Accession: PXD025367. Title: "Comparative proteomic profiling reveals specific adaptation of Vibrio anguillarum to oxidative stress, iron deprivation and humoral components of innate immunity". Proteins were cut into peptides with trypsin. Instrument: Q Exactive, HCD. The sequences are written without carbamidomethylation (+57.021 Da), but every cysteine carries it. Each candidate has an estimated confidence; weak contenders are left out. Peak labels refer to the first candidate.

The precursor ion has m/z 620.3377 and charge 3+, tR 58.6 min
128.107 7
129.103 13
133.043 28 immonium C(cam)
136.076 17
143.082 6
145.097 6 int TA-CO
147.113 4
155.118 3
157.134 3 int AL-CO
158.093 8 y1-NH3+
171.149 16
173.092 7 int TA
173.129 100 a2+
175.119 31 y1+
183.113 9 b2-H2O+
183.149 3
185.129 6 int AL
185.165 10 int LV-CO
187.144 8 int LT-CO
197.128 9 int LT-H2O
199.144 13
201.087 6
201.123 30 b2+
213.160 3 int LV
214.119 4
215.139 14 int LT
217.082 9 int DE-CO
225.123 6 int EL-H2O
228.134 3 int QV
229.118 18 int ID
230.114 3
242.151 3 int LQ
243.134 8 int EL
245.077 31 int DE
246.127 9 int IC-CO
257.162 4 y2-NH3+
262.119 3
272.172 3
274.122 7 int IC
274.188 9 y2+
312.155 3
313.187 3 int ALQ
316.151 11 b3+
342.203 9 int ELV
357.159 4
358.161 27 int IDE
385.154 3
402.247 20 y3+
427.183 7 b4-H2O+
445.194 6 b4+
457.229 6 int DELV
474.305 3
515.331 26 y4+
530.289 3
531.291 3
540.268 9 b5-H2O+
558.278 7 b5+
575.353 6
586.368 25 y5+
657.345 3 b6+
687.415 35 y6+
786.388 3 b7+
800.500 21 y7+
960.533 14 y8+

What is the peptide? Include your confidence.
{"SIDELVEICLTALQVR": "almost certain"}

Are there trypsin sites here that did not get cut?
None were missed.

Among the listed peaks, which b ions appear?
b2, b3, b4, b5, b6 and b7.

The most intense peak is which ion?
m/z 173.129, ion a2+, the first 2 residues (SI), charge 1+, minus CO.

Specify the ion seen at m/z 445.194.
m/z 445.194 corresponds to b4+, i.e. the first 4 residues (SIDE), charge 1+.